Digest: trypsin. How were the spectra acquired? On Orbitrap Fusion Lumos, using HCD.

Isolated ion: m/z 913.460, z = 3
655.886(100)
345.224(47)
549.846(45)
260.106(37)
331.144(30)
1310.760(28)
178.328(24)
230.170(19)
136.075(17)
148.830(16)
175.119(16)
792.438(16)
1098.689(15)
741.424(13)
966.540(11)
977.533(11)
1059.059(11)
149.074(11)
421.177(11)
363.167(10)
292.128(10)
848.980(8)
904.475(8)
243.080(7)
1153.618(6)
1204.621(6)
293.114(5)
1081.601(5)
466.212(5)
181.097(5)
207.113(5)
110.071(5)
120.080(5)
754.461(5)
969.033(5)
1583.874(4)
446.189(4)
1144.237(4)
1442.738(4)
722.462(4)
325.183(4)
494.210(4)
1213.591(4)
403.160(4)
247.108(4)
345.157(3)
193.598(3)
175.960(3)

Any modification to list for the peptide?
Yes; a TMT 6/10/11-plex tag on K15.

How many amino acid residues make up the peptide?
It contains 22 residues.

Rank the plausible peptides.
MQAYQYEQISADPDK[TMT6plex]PLADGIR
Probability correct: 99%
Not ruled out: none

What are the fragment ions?
Imm-Y 136.08
y1 175.12
whole tag 230.17
b2-NH3 243.08
b2 260.11
int YQ 292.13
int YE 293.11
b3 331.14
y3 345.22
int QAY 363.17
a4 466.21
b4 494.21
y8++ 549.85
y10++ 655.89
y7 741.42
y13++ 792.44
y14++ 848.98
y16++ 977.53
y17++ 1059.06
y8 1098.69
y19++ 1204.62
y10 1310.76
y13 1583.87

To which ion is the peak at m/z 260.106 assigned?
Peak at m/z 260.106, assigned b2: the first 2 residues (MQ), charge 1+.

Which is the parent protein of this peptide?
Transcription elongation factor SPT6 (SUPT6H, Q7KZ85), residues 420 to 441.